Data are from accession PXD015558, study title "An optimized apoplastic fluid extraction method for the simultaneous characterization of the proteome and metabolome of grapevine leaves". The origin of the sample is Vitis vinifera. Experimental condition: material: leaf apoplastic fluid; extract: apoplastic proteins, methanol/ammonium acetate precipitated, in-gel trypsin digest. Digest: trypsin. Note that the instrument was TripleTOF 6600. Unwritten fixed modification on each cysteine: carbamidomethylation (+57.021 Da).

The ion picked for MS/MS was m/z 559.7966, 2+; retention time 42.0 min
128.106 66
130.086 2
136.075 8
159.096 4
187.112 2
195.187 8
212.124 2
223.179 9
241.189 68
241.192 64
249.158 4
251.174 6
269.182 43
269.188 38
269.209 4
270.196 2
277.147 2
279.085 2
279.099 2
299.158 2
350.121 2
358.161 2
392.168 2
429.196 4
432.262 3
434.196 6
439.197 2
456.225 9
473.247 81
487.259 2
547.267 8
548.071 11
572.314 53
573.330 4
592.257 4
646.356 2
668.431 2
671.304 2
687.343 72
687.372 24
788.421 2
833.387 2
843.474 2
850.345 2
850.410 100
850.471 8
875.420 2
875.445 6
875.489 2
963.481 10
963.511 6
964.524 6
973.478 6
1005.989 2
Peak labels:
| m/z | ion |
|---|---|
| 473.25 | y4 |
| 572.31 | y5 |
| 687.34 | y6 |
| 850.41 | y7 |
| 963.48 | y8 |
| 269.19 | b2 |
| 432.26 | b3 |
| 547.27 | b4 |
| 646.36 | b5 |
| 456.23 | y4-NH3 |
| 833.39 | y7-NH3 |
| 251.17 | b2-H2O |
| 128.11 | a1 |
| 241.19 | a2 |
| 279.10 | int(YD) |
| 136.08 | immonium Y |
| 270.20 | b2 13C |
Top hit: [Acetyl]-LLYDVPNSR
Posterior probability: 0.80
Precursor neutral mass: 1117.579 Da